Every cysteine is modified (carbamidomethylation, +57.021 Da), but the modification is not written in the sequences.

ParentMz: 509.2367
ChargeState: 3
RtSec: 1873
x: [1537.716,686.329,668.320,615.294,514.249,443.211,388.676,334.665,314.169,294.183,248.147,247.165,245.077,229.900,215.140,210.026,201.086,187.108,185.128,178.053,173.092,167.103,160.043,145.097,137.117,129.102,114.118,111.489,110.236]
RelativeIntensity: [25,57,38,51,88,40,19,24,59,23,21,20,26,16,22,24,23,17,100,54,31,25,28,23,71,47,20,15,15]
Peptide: QK[Label:13C(6)15N(2)]EMDEAATAEER[Label:13C(6)15N(4)] (99%)
Modifications: a heavy SILAC label on K2 and a heavy SILAC label on R13
Molecular formula: C47[13C]12H98N12[15N]6O26S
Theoretical neutral mass: 1524.6845 Da
Error: +2.5 ppm
Explained intensity: 59%
Cleavages seen: 6 of 12
Measured neutral mass: 1524.688 Da
Annotated peaks: 185.128 is y1, 314.169 is y2, 443.211 is y3, 514.249 is y4, 615.294 is y5, 686.329 is y6, 668.320 is y6-H2O, 334.665 is y6-H2O²⁺, 247.165 is b2-H2O, 248.147 is b2-NH3, 145.097 is AT-CO internal, 173.092 is AT internal, 201.086 is EA internal, 245.077 is DE internal

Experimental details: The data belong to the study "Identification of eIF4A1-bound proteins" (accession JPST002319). Organism(s): Homo sapiens. The study identifies proteins bound to the translation initiation factor eIF4A1 in HEK293 cells. Lysates from unlabelled naive cells and heavy-labelled cells expressing SBP-tagged eIF4A1 were subjected to streptavidin pulldown and pooled for a single SILAC LC-MS/MS analysis. Sample conditions: strain: HEK293; material: cells; extract: streptavidin pulldown; silac mix: light naive cells vs heavy SBP-tagged eIF4A1-expressing cells. Proteins were proteolysed with trypsin. These spectra were measured on Q Exactive.